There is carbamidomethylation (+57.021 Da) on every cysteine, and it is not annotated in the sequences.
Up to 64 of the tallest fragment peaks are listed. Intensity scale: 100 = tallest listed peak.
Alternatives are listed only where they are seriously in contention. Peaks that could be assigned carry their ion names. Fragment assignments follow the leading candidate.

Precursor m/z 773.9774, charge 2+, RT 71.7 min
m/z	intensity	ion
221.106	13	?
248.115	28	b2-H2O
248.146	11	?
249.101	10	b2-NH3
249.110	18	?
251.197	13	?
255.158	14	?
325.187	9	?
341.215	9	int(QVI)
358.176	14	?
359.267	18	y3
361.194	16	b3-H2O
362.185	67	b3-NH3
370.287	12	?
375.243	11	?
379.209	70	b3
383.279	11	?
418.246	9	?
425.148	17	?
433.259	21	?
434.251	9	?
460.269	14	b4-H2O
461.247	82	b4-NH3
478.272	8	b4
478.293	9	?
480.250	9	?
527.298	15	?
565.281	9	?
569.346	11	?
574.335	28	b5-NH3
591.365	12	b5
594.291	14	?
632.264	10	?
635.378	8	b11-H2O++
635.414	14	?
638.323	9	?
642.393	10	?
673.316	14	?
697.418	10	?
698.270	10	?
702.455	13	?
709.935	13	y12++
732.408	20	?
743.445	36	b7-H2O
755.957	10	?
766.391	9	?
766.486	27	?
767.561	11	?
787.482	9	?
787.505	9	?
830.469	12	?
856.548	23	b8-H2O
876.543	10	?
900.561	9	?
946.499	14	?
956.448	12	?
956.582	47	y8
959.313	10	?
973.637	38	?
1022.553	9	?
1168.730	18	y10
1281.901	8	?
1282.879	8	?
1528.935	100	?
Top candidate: QHLVLGLLWQVIK
Confidence in the match: 90%
Mods: none
Formula: C75H123N19O16
Monoisotopic mass: 1545.9395 Da
Error: +0.5 ppm
Explained intensity: 43%
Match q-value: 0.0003
Residues the ladder does not order: H2-L3, G6-Q10, V11-K13

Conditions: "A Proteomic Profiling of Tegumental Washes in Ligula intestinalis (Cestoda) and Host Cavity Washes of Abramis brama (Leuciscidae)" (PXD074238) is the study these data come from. The sample: extract: PBS wash with protease inhibitors. Digest: trypsin. Acquisition instrument: timsTOF Pro.